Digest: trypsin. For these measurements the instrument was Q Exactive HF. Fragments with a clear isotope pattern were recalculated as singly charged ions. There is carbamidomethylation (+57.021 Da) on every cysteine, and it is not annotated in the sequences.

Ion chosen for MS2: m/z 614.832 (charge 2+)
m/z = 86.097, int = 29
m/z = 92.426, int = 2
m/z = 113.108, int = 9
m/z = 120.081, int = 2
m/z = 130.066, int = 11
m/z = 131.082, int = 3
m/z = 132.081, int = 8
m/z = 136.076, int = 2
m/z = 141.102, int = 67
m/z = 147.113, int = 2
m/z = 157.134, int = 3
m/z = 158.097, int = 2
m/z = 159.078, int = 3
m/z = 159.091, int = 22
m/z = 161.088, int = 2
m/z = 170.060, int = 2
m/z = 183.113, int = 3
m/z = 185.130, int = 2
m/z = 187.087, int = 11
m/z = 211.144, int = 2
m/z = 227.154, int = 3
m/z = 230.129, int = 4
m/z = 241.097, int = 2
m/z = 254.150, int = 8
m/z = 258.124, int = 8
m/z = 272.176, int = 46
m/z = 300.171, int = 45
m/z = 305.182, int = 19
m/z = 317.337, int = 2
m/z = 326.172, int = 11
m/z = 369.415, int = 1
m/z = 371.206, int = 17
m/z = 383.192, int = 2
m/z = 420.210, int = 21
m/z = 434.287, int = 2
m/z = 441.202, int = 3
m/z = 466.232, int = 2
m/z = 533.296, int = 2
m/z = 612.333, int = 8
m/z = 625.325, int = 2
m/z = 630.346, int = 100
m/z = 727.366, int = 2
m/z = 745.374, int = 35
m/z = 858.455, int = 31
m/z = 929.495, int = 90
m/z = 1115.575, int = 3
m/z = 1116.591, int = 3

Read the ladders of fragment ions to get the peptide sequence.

In neutral form, the 2+ precursor at m/z 614.832 has a mass of 1227.649 Da.

y ladder (C-terminus first), start = water + proton (19.018):
y1 147.113: +128.095 = K
y3 305.182: +158.069 = a gap, perhaps A + S, or G + T
y4 420.210: +115.028 = D
y5 533.296: +113.086 = L/I
y6 630.346: +97.050 = P
y7 745.374: +115.028 = D
y8 858.455: +113.081 = L/I
y9 929.495: +71.040 = A
y10 1115.575: +186.080 = W
Going from the last y ion to the whole peptide (MH+): 113.08 = L/I

For the b series, read from the N-terminus and start from a proton (1.007):
b2 300.171: +299.164 = a gap, perhaps L/I + W
b3 371.206: +71.035 = A

From these steps alone: LWALDPLD{158.069}K. Read L as L or I.

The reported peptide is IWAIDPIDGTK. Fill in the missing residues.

158.069 Da is GT, whose residues add up to 158.069.
The whole peptide comes to 1227.650 Da, against 1227.649 measured.

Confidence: 0.99
Peaks accounted for: 86.097: imm L/I; 131.082: int(GT-CO); 147.113: y1; 157.134: int(AI-CO); 159.078: int(GT); 159.091: imm W; 185.130: int(AI); 211.144: int(PI); 230.129: int(WA-CO); 258.124: int(WA); 272.176: a2; 300.171: b2; 305.182: y3; 326.172: int(IDP); 371.206: b3; 383.192: int(PIDG); 420.210: y4; 441.202: int(DPID); 533.296: y5; 612.333: y6-H2O; 630.346: y6; 727.366: y7-H2O; 745.374: y7; 858.455: y8; 929.495: y9; 1115.575: y10